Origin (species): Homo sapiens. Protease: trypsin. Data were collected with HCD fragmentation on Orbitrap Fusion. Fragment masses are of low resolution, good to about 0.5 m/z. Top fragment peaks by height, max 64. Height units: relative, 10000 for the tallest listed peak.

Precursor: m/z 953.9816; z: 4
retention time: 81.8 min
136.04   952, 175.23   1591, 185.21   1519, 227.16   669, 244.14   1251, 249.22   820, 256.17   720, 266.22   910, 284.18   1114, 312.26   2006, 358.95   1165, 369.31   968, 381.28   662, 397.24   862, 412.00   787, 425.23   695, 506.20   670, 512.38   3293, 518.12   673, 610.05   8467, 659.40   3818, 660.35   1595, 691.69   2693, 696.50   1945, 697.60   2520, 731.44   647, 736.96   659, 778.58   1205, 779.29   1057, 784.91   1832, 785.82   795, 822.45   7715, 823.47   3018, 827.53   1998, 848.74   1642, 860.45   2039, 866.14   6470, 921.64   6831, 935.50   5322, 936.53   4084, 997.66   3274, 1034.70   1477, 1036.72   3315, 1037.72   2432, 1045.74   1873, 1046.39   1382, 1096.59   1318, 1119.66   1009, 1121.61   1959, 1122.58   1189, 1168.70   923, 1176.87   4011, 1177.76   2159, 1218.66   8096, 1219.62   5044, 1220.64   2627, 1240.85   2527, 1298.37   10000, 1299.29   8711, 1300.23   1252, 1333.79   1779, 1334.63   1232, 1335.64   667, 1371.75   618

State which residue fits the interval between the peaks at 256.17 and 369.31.
That is a gap of 113.14, so it matches leucine or isoleucine (L/I) (residue mass 113.08).

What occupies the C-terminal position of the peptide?
Arginine [R].

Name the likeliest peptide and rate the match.
RVLIVDWDVHHGQGTQFTFDQDPSVLYFSIHR (99%)

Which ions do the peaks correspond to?
175.23 y1, 312.26 y2, 425.23 y3, 512.38 y4, 659.40 y5, 822.45 y6, 412.00 y6²⁺, 935.50 y7, 1034.70 y8, 518.12 y8²⁺, 1121.61 y9, 1218.66 y10, 610.05 y10²⁺, 1333.79 y11, 731.44 y12²⁺, 256.17 b2, 369.31 b3, 185.21 b3²⁺, 696.50 b6, 997.66 b8, 1096.59 b9, 778.58 b13²⁺, 921.64 b16²⁺, 1045.74 b18²⁺, 697.60 b18³⁺, 1176.87 b20²⁺, 784.91 b20³⁺, 1240.85 b21²⁺, 827.53 b21³⁺, 1298.37 b22²⁺, 866.14 b22³⁺, 1036.72 b18-H2O²⁺, 136.04 immonium Y, 660.35 y5 iso1, 823.47 y6 iso1, 936.53 y7 iso1, 1122.58 y9 iso1, 1219.62 y10 iso1, 1334.63 y11 iso1